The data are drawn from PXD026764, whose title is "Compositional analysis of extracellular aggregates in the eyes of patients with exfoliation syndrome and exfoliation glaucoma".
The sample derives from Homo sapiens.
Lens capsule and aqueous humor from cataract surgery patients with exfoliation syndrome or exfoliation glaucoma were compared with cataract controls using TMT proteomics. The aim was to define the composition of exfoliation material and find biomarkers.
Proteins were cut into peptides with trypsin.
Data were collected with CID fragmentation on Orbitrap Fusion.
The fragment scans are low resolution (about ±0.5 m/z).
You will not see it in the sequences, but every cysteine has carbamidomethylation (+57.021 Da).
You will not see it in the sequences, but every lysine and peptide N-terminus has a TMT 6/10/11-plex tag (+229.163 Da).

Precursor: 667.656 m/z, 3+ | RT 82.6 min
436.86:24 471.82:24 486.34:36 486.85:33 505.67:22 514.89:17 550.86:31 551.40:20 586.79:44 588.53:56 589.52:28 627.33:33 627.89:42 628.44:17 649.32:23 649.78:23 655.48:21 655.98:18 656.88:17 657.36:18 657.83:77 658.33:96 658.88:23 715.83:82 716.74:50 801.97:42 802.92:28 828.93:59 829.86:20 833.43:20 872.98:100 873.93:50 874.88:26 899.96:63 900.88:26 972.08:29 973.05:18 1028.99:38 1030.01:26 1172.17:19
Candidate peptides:
* WAWEAVEALEN(deam)HCR (confidence 90%)
Mods: deamidation on N11
Monoisotopic mass: 1999.9413 Da
Intensity explained: 60%
Cleavages seen: 10 of 13
Species: Homo sapiens
Neutral mass: 1999.946 Da
Fragment assignments:
436.86 24 b5^2
471.82 24 y3
486.34 36 unassigned
486.85 33 b2
505.67 22 unassigned
514.89 17 y8^2
550.86 31 b7^2
551.40 20 unassigned
586.79 44 y4
588.53 56 unassigned
589.52 28 unassigned
627.33 33 unassigned
627.89 42 unassigned
628.44 17 unassigned
649.32 23 unassigned
649.78 23 unassigned
655.48 21 y11-18^2
655.98 18 unassigned
656.88 17 unassigned
657.36 18 unassigned
657.83 77 unassigned
658.33 96 unassigned
658.88 23 unassigned
715.83 82 y5
716.74 50 y5+i
801.97 42 b4
802.92 28 b4+i
828.93 59 y6
829.86 20 y6+i
833.43 20 b12^2
872.98 100 b5
873.93 50 b5+i
874.88 26 unassigned
899.96 63 y7
900.88 26 y7+i
972.08 29 b6
973.05 18 b6+i
1028.99 38 y8
1030.01 26 y8+i
1172.17 19 b8